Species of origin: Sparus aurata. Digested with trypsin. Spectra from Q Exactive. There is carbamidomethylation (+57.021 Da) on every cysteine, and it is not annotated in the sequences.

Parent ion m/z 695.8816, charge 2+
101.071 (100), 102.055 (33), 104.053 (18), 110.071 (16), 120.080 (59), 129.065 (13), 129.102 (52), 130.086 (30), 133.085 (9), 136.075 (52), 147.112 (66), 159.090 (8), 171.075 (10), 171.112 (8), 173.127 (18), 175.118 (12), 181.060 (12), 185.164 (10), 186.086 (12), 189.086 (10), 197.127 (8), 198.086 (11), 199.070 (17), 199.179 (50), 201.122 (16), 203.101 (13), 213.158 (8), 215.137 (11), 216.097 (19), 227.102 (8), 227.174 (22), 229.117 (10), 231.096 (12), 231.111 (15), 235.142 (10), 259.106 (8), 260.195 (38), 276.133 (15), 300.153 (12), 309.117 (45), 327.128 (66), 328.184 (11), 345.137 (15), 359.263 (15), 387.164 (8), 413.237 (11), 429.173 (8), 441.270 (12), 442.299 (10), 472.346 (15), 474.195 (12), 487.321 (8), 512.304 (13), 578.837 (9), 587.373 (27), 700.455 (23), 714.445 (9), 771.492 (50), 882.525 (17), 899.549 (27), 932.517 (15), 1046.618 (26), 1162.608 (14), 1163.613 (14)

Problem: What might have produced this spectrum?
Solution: ESQFQAIDLVIK (high)

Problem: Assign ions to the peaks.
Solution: 101.07 (immonium Q), 102.06 (a_1), 120.08 (immonium F), 129.10 (y_1-H2O), 130.09 (y_1-NH3), 147.11 (y_1), 185.16 (internal LV-CO), 189.09 (a_2), 198.09 (internal SQ-H2O), 199.07 (b_2-H2O), 201.12 (internal ID-CO), 213.16 (internal LV), 216.10 (internal SQ), 229.12 (internal ID), 260.20 (y_2), 276.13 (internal QF), 300.15 (internal AID), 327.13 (b_3-H2O), 328.18 (internal DLV), 345.14 (b_3), 359.26 (y_3), 413.24 (internal AIDL), 441.27 (y_8-H2O^2+), 472.35 (y_4), 474.20 (b_4-H2O), 578.84 (y_10-H2O^2+), 587.37 (y_5), 700.46 (y_6), 771.49 (y_7), 882.53 (y_8-NH3), 899.55 (y_8), 1046.62 (y_9)

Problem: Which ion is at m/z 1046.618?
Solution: You are looking at y_9 at m/z 1046.618, which corresponds to the last 9 residues (FQAIDLVIK), charge 1+.

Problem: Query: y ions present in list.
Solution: y1, y2, y3, y4, y5, y6, y7, y8 and y9.